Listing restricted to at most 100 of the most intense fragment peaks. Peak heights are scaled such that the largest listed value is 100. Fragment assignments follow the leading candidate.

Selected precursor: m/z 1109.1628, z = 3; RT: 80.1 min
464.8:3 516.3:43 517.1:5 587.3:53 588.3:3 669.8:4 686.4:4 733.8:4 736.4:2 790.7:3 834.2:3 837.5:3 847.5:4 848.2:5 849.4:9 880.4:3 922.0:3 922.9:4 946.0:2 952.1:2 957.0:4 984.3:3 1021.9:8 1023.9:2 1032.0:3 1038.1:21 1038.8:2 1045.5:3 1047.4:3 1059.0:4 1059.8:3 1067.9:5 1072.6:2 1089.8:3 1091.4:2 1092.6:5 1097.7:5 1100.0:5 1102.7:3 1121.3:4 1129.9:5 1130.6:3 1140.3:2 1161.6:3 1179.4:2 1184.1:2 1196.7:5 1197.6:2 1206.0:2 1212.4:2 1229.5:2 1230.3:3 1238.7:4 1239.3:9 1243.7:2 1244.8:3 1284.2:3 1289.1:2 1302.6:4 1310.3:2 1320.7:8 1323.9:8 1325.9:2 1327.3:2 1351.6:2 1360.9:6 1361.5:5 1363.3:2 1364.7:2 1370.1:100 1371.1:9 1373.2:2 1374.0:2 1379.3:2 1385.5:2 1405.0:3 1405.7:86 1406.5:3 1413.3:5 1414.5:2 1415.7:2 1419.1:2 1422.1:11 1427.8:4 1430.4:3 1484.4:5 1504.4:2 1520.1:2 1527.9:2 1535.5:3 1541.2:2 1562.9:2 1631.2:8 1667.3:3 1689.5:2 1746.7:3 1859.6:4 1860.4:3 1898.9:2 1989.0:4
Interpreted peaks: 516.3 y4; 587.3 y5; 686.4 y6; 849.4 y7; 957.0 y17(2+); 1422.1 y25(2+); 1746.7 b16; 1059.0 b19(2+); 1239.3 b23(2+); 1320.7 b24(2+); 1370.1 b25(2+); 1405.7 b26(2+); 517.1 y4 isotope; 588.3 y5 isotope
Top hit: VNAVVSSMDAFYEAFDIQEGDGMYVAPEDR
P(correct): 90%
Formula: C145H213N35O51S2; Theoretical neutral mass: 3324.4591 Da; Precursor mass error: +2.2 ppm; Share of listed intensity explained: 54%; Bond coverage: 8 of 29; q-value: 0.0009; Protein: Putative endopeptidase (SAMN02745229_03745, A0A1M6EM26); Residues: 651-680; Residues whose order the peaks leave open: V1-V5, S6-E13, A14-D16, I17-E19, G20-M23, P27-R30

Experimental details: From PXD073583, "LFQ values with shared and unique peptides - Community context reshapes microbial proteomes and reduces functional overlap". Protein cleavage by trypsin. The peptide ions were fragmented by CID. Fragment m/z values are accurate only to about 0.5.